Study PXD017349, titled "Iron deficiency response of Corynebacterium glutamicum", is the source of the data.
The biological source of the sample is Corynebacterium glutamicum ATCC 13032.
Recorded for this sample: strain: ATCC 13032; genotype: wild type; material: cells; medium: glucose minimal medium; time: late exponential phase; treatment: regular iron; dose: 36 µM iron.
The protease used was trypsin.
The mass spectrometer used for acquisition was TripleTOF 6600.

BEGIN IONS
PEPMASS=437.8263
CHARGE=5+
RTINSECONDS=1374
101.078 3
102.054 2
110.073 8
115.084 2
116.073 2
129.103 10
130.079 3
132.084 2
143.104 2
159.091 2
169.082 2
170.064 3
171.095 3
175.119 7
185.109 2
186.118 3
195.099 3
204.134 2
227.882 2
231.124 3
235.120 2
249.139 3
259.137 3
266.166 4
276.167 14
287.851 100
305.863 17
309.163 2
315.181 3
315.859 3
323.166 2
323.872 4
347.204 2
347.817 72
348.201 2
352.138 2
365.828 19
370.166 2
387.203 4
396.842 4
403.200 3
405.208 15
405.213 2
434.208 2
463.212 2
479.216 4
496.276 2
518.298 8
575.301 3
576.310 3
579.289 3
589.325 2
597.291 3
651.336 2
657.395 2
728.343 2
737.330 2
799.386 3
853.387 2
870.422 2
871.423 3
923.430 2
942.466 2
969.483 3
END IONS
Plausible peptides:
  KHTETMAAVKEQQNALETR 99%
PTMs: none; Error: -0.3 ppm; Matched intensity: 23%; Backbone bonds with an ion: 11 of 18; Source protein: Cell wall synthesis protein Wag31 (Cgl2150, Q8NNN8); Position in protein: 305-323; Measured neutral mass: 2184.095 Da
Annotated peaks:
Imm-E	102.054
Imm-H	110.073
y1+	175.119
b2-NH3+	249.139
y2-NH3+	259.137
b2+	266.166
y2+	276.167
y3-H2O+	387.203
y3+	405.208
b4-NH3+	479.216
y4+	518.298
b5-H2O+	579.289
y5+	589.325
b5+	597.291
b6+	728.343
b7+	799.386
b8-NH3+	853.387
b8+	870.422
y8-NH3+	942.466
b9+	969.483